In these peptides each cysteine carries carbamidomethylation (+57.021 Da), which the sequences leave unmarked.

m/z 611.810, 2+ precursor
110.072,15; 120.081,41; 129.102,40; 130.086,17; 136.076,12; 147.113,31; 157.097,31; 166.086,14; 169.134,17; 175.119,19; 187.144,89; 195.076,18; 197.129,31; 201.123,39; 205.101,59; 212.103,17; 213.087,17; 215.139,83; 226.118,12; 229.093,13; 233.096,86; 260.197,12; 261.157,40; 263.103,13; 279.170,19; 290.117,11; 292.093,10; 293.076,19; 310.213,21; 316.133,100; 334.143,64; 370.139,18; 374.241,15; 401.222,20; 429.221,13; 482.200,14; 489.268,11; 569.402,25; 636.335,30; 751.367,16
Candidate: NPDFIFDINK
Match probability: 99%
Elemental formula: C57H83N13O17 | Matched intensity: 22% | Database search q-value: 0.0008 | Neutral mass: 1221.605 Da
Ion assignments:
147.11  y1+ +K
261.16  y2+ +N
374.24  y3+ +I
489.27  y4+ +D
636.34  y5+ +F
212.10  b2+ +NP
129.10  y1-H2O+
130.09  y1-NH3+
195.08  b2-NH3+
120.08  imm(F)

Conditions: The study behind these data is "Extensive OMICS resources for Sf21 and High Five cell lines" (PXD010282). Species listed for the study: Spodoptera frugiperda and Trichoplusia ni. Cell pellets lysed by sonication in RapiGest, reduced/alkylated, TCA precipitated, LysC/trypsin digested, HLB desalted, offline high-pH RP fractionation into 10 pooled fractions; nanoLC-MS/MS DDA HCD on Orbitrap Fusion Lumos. Experimental condition: strain: Sf21; material: cells; extract: tryptic peptides, high pH reversed-phase prefractionated; method: MaxQuant Andromeda peak list, HCD FTMS. The sample was digested using trypsin. The software merged each recognised isotope cluster into one peak at charge 1.